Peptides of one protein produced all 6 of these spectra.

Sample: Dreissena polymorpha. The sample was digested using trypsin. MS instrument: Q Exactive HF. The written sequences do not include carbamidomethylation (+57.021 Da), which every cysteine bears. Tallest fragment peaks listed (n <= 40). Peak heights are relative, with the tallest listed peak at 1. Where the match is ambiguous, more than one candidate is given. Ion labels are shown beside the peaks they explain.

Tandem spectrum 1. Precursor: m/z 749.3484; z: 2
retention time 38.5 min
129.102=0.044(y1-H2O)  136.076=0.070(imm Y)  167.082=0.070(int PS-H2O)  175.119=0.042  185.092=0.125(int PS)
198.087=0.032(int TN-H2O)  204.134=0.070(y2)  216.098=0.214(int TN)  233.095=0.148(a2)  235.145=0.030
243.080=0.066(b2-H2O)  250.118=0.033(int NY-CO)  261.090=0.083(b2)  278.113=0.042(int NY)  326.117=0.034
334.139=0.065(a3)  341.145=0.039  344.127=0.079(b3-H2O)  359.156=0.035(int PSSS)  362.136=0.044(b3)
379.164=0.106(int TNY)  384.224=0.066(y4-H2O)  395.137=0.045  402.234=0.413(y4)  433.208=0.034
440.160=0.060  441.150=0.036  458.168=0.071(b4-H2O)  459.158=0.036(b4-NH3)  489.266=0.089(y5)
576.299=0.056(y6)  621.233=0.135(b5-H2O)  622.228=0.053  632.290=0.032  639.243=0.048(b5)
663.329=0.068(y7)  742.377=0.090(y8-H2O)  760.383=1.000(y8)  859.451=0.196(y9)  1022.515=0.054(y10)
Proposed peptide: EMTNYVPSSSPTGK
Chance of being right: 99%
Also possible: none in contention

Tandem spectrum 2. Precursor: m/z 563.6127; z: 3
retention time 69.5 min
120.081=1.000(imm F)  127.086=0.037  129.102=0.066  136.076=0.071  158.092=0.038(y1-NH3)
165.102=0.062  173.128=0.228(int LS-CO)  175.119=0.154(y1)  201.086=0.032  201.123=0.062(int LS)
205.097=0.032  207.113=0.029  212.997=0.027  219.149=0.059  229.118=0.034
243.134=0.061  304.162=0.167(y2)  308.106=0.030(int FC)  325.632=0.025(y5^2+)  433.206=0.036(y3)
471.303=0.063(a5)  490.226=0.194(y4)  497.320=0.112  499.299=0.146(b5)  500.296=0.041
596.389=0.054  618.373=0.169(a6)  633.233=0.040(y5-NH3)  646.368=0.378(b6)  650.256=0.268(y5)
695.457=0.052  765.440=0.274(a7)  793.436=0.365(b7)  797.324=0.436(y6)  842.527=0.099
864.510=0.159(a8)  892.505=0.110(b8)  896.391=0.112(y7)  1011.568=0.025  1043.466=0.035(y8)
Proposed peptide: RALSAFFVFCGEER
Chance of being right: 99%
Also possible: none in contention

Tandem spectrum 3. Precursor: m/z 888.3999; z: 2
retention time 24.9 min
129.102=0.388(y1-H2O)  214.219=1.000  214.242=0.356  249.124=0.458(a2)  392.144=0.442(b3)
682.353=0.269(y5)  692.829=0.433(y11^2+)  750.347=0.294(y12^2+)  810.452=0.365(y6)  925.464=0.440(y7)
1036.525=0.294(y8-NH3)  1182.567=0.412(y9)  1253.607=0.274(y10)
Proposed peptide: FEDMAEQDKSRYEK
Chance of being right: 99%
Also possible: none in contention

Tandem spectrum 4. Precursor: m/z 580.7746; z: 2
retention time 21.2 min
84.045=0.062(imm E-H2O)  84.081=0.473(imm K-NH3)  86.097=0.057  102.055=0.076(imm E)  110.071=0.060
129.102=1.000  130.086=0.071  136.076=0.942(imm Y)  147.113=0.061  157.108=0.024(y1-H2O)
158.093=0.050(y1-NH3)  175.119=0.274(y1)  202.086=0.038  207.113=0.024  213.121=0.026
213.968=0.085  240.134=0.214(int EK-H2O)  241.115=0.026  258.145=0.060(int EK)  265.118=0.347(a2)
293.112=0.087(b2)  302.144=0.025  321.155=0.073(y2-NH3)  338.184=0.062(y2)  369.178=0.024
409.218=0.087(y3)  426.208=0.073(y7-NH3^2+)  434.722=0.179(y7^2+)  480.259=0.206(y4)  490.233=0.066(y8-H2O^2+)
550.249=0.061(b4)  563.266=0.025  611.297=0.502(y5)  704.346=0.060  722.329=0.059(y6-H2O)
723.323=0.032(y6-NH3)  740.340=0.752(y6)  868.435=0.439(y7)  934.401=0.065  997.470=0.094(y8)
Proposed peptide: YEKEMAAYR
Chance of being right: 99%
Also possible: none in contention

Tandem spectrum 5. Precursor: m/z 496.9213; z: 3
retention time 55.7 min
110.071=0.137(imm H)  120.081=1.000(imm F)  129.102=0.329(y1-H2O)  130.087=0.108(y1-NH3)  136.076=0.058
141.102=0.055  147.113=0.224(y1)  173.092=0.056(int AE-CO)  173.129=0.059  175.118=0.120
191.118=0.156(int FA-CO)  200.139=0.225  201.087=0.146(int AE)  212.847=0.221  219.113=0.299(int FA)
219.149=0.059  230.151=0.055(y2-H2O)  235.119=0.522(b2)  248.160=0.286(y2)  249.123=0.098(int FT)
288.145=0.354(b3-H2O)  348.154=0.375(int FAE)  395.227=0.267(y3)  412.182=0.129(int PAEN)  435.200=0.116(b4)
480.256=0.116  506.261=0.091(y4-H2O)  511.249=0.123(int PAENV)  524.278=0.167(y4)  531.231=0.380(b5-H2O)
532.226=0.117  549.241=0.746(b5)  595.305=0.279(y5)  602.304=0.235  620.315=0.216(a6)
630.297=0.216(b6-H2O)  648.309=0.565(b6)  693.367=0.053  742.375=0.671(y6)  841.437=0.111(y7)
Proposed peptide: HPAENVVFAEFTK
Chance of being right: 99%
Also possible: none in contention

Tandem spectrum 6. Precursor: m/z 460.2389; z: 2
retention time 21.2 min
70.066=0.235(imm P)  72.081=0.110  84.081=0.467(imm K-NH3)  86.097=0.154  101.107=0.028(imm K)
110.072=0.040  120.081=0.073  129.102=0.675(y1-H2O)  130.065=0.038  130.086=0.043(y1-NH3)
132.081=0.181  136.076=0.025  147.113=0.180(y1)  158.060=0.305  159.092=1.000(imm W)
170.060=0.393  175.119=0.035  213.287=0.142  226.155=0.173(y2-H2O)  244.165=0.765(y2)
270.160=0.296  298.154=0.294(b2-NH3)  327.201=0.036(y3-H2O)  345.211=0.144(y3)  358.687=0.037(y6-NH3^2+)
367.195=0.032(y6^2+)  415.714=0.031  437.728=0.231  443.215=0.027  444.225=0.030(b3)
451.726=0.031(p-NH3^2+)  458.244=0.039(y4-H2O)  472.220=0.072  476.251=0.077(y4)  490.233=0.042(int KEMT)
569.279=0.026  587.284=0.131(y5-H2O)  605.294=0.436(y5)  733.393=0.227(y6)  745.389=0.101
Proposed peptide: WKEMTPK
Chance of being right: 99%
Also possible: none in contention

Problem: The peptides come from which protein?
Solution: HMG box domain-containing protein (DPMN_112028, A0A9D4QPJ6).

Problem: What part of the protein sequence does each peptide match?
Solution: HPAENVVFAEFTK (30-42), WKEMTPK (48-54), FEDMAEQDKSRYEK (59-72), EMTNYVPSSSPTGK (73-86), RALSAFFVFCGEER (99-112), YEKEMAAYR (155-163).

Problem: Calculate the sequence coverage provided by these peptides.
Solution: Covered: 71 of 205 residues = 35%.